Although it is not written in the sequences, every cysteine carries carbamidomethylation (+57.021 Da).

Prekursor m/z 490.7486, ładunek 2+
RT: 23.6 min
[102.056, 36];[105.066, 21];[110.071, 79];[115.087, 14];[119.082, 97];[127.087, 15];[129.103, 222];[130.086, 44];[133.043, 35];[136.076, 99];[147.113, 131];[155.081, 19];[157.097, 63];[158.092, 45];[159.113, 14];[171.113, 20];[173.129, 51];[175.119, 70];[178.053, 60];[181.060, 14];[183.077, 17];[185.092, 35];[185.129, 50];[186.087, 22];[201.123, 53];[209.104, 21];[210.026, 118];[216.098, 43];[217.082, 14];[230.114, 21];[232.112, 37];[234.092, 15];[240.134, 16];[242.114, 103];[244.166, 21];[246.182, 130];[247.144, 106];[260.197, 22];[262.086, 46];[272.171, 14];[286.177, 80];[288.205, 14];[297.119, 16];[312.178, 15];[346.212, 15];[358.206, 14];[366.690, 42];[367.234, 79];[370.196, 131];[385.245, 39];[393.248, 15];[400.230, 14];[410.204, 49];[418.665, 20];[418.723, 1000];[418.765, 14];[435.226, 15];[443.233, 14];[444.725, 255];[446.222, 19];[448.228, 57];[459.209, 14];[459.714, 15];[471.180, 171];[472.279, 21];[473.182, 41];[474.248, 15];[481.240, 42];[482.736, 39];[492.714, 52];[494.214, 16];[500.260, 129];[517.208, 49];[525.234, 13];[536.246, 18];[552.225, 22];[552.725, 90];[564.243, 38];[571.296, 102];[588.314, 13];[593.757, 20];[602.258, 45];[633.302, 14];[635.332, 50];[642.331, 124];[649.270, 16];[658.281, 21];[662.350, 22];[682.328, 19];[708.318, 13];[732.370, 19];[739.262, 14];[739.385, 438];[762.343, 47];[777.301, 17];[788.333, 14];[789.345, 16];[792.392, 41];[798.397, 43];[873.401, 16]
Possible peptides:
#1 SGPPAAGPGNR, 0.99
Modified residues: none
Chemical formula: C40H65N15O14
Monoisotopic mass: 979.4835 Da
Cleavages seen: 7 of 10
From protein: T-complex protein 1 subunit delta (Cct4, Q7TPB1)
Protein positions: 9-19
Protein's organism: Rattus norvegicus
Neutral mass: 979.483 Da
Ion assignments: 158.092 y1-NH3, 175.119 y1, 240.134 internal-PAA, 242.114 b3, 370.196 y8^2, 410.204 b5, 418.723 y9^2, 443.233 y4, 481.240 b6, 500.260 y5, 571.296 y6, 642.331 y7, 739.385 y8, 789.345 b10-NH3

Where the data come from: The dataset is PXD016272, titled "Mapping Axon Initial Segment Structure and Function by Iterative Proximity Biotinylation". Material from Rattus norvegicus was analysed. Recorded for this sample: strain: Sprague-Dawley; material: primary hippocampal neurons; extract: streptavidin pull-down of biotinylated proteins. Digestion of the proteins employed trypsin. Method used for fragmentation: HCD.